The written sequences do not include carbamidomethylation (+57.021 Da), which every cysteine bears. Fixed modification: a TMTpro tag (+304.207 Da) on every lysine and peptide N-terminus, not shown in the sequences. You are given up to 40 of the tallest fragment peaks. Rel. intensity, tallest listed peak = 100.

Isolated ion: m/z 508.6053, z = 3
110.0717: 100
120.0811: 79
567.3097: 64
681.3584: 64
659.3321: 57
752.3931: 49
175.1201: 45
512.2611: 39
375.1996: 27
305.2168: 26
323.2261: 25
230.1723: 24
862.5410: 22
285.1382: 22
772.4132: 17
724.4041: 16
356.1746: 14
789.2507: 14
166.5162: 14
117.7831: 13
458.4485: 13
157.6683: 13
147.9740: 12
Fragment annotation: 175.12 -> y1, 375.20 -> y3, 512.26 -> y4, 659.33 -> y5, 772.41 -> y6, 567.31 -> b2, 681.36 -> b3, 752.39 -> b4, 724.40 -> a4, 285.14 -> internal-FH, 356.17 -> internal-FHA, 110.07 -> imm(H), 120.08 -> imm(F), 305.22 -> cleaved tag
Rank 1: FDNALFHAER
Confidence in the match: 99%
Mods: only the fixed ones; Elemental formula: C63[13C]7H103N17[15N]2O19; Calculated mass: 1522.7853 Da; Mass error: +5.7 ppm; Share of listed intensity explained: 81%; Backbone bonds with an ion: 7 of 9; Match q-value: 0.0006; Source protein: Amyloid protein-binding protein 2 (Appbp2, Q9DAX9); Position in protein: 350-359; Organism: Mus musculus; Precursor neutral mass: 1522.794 Da

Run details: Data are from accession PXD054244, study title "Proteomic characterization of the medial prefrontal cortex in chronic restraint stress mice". The biological source of the sample is Mus musculus. The proteins had been digested by trypsin. Analysis was carried out on Orbitrap Fusion Lumos.